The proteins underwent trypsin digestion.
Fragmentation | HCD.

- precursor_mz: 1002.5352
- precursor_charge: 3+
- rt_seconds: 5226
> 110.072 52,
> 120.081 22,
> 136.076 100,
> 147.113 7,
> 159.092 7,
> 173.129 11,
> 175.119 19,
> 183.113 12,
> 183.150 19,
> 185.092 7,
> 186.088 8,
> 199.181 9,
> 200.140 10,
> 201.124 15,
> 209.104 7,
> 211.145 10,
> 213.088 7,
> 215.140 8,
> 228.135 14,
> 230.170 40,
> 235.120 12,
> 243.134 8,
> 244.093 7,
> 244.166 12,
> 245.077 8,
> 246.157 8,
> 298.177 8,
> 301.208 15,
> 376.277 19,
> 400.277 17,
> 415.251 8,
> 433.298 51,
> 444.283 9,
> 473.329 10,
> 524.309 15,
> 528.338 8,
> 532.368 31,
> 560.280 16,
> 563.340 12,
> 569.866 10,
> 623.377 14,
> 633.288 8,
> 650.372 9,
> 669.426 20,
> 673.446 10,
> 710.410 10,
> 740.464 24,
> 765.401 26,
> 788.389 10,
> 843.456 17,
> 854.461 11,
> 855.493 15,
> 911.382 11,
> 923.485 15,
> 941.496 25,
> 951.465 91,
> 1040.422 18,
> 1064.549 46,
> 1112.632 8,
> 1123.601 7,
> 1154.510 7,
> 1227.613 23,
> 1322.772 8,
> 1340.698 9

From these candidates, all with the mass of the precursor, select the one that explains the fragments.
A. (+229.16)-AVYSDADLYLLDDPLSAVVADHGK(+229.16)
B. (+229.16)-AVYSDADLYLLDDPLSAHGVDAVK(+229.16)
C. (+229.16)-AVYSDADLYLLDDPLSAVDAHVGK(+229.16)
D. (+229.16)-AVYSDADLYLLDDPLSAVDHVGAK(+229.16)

Answer C: (+229.16)-AVYSDADLYLLDDPLSAVDAHVGK(+229.16). Counting the matched b and y ions gives 14 for A, 12 for B, 17 for C and 14 for D.

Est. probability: 99%
What each peak is: 376.277 (y1) | 433.298 (y2) | 532.368 (y3) | 669.426 (y4) | 740.464 (y5) | 855.493 (y6) | 1112.632 (y9) | 1322.772 (y11) | 301.208 (b1) | 400.277 (b2) | 563.340 (b3) | 650.372 (b4) | 765.401 (b5) | 951.465 (b7) | 1064.549 (b8) | 1227.613 (b9) | 1340.698 (b10) | 173.129 (int(LS-28)) | 183.113 (int(LS-18)) | 183.150 (int(PL-28)) | 185.092 (int(DP-28)) | 201.124 (int(LS)) | 209.104 (int(AH)) | 211.145 (int(PL)) | 213.088 (int(DP)) | 298.177 (int(PLS)) | 110.072 (immonium H) | 136.076 (immonium Y) | 230.170 (tag ion)